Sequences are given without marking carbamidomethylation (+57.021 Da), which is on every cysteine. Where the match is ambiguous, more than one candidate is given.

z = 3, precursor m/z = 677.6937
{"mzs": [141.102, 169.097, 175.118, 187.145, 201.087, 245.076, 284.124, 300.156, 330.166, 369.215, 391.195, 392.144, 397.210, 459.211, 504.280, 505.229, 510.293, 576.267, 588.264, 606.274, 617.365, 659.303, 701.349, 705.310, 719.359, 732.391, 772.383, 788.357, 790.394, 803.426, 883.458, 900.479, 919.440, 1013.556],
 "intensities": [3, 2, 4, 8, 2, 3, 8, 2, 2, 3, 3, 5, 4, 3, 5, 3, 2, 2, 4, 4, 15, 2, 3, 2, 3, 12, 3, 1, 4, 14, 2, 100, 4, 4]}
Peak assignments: 175.118 (y1 +R) | 391.195 (y3 +SE) | 504.280 (y4 +L) | 617.365 (y5 +I) | 732.391 (y6 +D) | 803.426 (y7 +A) | 900.479 (y8 +P) | 1013.556 (y9 +I) | 330.166 (b3 +TID) | 459.211 (b4 +E) | 606.274 (b5 +F) | 719.359 (b6 +I) | 790.394 (b7 +A) | 919.440 (b8 +E) | 883.458 (y8-NH3) | 588.264 (b5-H2O) | 701.349 (b6-H2O) | 772.383 (b7-H2O) | 187.145 (a2) | 141.102 (int. PA-CO) | 169.097 (int. PA) | 201.087 (int. AE) | 245.076 (int. DE) | 284.124 (int. PAD) | 300.156 (int. AEV) | 392.144 (int. DEF) | 397.210 (int. IPAD) | 505.229 (int. IDEF) | 510.293 (int. PADIL)
Interpretation: TIDEFIAEVIPADILSER (high, 99%)
Modified residues: none
Chemical formula: C91H147N21O31
Precursor error: +1.0 ppm
Intensity explained: 96%
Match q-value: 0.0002
Residues the ladder does not order: T1-D3, S16-E17

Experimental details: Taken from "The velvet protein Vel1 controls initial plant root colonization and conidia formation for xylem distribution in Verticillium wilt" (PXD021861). The analysed material came from Verticillium dahliae JR2. Sample conditions: strain: JR2; material: mycelium; medium: potato dextrose medium; time: 72 h growth; extract: GFP-Trap affinity pull-down. Digestion enzyme: trypsin. MS/MS acquired on Q Exactive HF. Charge deconvolution was applied to those fragments whose charge was readable.